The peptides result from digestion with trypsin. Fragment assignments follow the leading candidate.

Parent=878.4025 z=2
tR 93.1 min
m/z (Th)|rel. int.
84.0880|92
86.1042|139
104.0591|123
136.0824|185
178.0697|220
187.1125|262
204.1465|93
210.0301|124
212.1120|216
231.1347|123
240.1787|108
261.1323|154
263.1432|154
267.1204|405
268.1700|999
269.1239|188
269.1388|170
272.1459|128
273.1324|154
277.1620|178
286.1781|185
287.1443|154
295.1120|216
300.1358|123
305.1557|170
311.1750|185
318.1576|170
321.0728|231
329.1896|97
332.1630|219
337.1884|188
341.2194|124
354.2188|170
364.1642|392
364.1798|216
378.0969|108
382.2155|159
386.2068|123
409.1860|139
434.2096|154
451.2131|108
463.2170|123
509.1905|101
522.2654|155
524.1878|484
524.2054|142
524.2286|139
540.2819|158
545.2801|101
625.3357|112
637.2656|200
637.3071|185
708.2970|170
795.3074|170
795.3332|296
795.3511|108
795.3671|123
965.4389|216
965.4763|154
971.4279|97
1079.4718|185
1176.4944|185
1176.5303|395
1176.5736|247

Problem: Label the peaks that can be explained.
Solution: 364.1642 is y(3) | 524.1878 is y(4) | 637.2656 is y(5) | 708.2970 is y(6) | 795.3511 is y(7) | 965.4389 is y(9) | 1079.4718 is y(10) | 1176.5303 is y(11) | 187.1125 is b(2) | 286.1781 is b(3) | 268.1700 is b(3)-18 | 269.1239 is internal PNG

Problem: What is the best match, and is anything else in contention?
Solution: VSVMYPNGLSALC[+57.0215]C[+57.0215]GK
Assignment confidence: 99%

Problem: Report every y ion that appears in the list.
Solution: y3, y4, y5, y6, y7, y9, y10 and y11.

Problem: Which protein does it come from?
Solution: D-lactate dehydrogenase (cytochrome) (HG562_05985, A0AAE7P8G0, Helicobacter pylori), residues 751 to 766.

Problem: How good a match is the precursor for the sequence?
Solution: The mass error is -14.2 ppm, as the calculated m/z is 878.4150.

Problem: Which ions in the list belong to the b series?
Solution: b2 and b3.